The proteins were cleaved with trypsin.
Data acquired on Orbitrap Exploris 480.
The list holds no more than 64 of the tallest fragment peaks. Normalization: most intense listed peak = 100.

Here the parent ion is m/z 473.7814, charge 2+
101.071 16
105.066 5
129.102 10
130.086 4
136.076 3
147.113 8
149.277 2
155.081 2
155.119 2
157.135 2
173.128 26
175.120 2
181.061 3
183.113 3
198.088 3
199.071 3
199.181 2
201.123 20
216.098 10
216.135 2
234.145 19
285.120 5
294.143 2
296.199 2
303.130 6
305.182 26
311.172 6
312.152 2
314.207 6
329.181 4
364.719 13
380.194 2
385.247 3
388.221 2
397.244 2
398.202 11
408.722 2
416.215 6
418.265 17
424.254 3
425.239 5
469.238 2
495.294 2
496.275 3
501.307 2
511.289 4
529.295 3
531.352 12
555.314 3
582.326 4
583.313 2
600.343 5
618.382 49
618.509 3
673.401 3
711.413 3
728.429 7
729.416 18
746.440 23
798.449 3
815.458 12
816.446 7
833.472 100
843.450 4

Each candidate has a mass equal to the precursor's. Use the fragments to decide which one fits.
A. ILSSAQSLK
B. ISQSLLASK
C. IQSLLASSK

Best fit: B
b and y ions matched to peaks: 4 for A, 12 for B and 5 for C.

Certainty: very strong, 99%
Ions assigned:
833.472 → y8
618.382 → y6
305.182 → y3
173.128 → a2
746.440 → y7
201.123 → b2
234.145 → y2
729.416 → y7-NH3
418.265 → y4
101.071 → immonium Q
364.719 → y7-H2O(2+)
815.458 → y8-H2O
531.352 → y5
398.202 → b4-H2O
216.098 → int(SQ)
129.102 → y1-H2O
147.113 → y1
816.446 → y8-NH3
728.429 → y7-H2O
314.207 → int(SLL)
416.215 → b4
303.130 → int(SQS)
311.172 → b3-H2O
285.120 → int(SQS-H2O)
511.289 → b5-H2O
130.086 → y1-NH3
329.181 → b3
529.295 → b5
198.088 → int(SQ-H2O)
385.247 → int(SLLA)
183.113 → b2-H2O
408.722 → y8-NH3(2+)
216.135 → y2-H2O
296.199 → int(SLL-H2O)
388.221 → a4
312.152 → b3-NH3